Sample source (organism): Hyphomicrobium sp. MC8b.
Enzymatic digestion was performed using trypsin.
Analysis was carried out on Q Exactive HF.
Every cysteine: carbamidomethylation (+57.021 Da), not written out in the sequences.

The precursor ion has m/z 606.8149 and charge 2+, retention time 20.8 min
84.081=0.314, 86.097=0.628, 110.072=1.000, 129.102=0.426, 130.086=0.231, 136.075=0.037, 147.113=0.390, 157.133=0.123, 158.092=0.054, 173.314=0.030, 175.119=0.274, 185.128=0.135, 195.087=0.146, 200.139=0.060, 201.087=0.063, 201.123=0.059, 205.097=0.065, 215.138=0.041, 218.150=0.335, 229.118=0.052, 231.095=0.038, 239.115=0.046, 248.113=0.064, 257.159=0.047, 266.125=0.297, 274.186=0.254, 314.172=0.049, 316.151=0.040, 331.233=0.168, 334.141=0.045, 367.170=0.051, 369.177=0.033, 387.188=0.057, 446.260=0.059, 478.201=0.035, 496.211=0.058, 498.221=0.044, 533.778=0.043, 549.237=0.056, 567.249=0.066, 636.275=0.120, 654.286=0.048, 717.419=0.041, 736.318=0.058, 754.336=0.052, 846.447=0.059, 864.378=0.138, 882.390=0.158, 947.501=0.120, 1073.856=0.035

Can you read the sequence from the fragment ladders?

Precursor at m/z 606.8149 and 2+, hence neutral mass 1211.615 Da.

The y ladder begins at 19.018 (water plus a proton) and is read from the C-terminus:
y1 147.113: +128.095 = K
y2 218.150: +71.037 = A
y3 331.233: +113.083 = L/I
y4 446.260: +115.027 = D
y(n) 717.419: +271.159 = an unassigned stretch
y(n) 846.447: +129.028 = E
y(n) 947.501: +101.054 = T
Intact peptide (MH+) less the final y ion: 265.12 = tentatively H + Q, order unknown

b series (read from the N-terminus; start 1.007, a proton):
b(n) 266.125: +265.118 = tentatively H + Q, order unknown
b(n) 367.170: +101.045 = T
b(n) 496.211: +129.041 = E
b(n) 567.249: +71.038 = A
b(n) 654.286: +87.037 = S
b(n) 882.390: +228.104 = tentatively D + L/I, or E + V, or M + P, or N + N, order unknown
Subtract the last b ion from the whole peptide (MH+, less water): 312.22 = a gap consistent with R + R

Between the cleavages of b 654.286 and y 446.260, by the precursor mass: 113.08 = L/I

Together the steps give [gap 265.118]TEASLDLAK, with each open stretch written as its mass. L is written for L/I.

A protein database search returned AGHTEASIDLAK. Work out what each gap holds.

AGH weighs 265.117, for the gap of 265.118.
Calculated mass 1211.615 Da; observed 1211.615 Da.

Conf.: 99%
What each peak is:
* 110.072 = immonium H
* 86.097 = immonium L/I
* 129.102 = y1-H2O
* 147.113 = y1
* 218.150 = y2
* 84.081 = immonium K-NH3
* 266.125 = b3
* 130.086 = y1-NH3
* 331.233 = y3
* 882.390 = b9
* 195.087 = int GH
* 864.378 = b9-H2O
* 185.128 = int LA
* 157.133 = int LA-CO
* 636.275 = b7-H2O
* 947.501 = y9
* 567.249 = b6
* 248.113 = b3-H2O
* 201.087 = int EA
* 200.139 = y2-H2O
* 846.447 = y8
* 201.123 = y2-NH3
* 446.260 = y4
* 496.211 = b5
* 387.188 = int ASID
* 549.237 = b6-H2O
* 229.118 = int ID
* 367.170 = b4
* 654.286 = b7
* 239.115 = int HT
* 533.778 = y10-H2O 2+
* 717.419 = y7
* 316.151 = int SID
* 231.095 = int TE
* 478.201 = b5-H2O